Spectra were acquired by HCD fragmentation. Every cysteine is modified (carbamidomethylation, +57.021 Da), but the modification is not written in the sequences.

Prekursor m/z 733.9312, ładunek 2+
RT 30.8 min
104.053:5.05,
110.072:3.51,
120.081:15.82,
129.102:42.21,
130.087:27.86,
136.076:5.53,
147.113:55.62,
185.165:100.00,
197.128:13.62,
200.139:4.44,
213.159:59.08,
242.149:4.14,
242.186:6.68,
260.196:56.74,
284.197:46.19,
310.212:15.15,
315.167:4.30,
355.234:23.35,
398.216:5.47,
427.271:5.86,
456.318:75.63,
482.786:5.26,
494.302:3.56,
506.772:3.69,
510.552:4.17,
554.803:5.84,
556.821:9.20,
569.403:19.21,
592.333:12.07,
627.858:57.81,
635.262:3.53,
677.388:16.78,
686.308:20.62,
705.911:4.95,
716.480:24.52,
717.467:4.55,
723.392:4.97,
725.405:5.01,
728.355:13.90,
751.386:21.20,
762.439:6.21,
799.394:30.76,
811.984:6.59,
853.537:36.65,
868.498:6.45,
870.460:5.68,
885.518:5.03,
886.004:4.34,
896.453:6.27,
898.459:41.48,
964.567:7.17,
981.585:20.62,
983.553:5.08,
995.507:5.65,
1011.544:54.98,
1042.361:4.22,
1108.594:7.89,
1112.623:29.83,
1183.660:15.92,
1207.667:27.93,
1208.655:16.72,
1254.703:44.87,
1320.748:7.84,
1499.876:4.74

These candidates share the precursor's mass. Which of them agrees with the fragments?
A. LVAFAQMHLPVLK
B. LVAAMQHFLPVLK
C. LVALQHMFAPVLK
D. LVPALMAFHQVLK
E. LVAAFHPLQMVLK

Option B, LVAAMQHFLPVLK. A count of matched b and y ions gives 17 for A, 24 for B, 15 for C, 11 for D and 16 for E.

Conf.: almost certain, 99%
Assigned peaks:
| m/z | ion |
|---|---|
| 104.05 | immonium M |
| 110.07 | immonium H |
| 120.08 | immonium F |
| 129.10 | y1-H2O |
| 130.09 | y1-NH3 |
| 147.11 | y1 |
| 185.17 | a2 |
| 197.13 | int(PV) |
| 213.16 | b2 |
| 242.15 | int(VAA) |
| 242.19 | y2-H2O |
| 260.20 | y2 |
| 284.20 | b3 |
| 310.21 | int(LPV) |
| 355.23 | b4 |
| 398.22 | int(HFL) |
| 427.27 | y7++ |
| 456.32 | y4 |
| 482.79 | y8-NH3++ |
| 554.80 | b10++ |
| 556.82 | y9++ |
| 569.40 | y5 |
| 592.33 | y10++ |
| 627.86 | y11++ |
| 677.39 | y12++ |
| 723.39 | a7 |
| 751.39 | b7 |
| 853.54 | y7 |
| 870.46 | a8 |
| 898.46 | b8 |
| 964.57 | y8-NH3 |
| 981.59 | y8 |
| 983.55 | a9 |
| 1011.54 | b9 |
| 1108.59 | b10 |
| 1112.62 | y9 |
| 1183.66 | y10 |
| 1207.67 | b11 |
| 1254.70 | y11 |
| 1320.75 | b12 |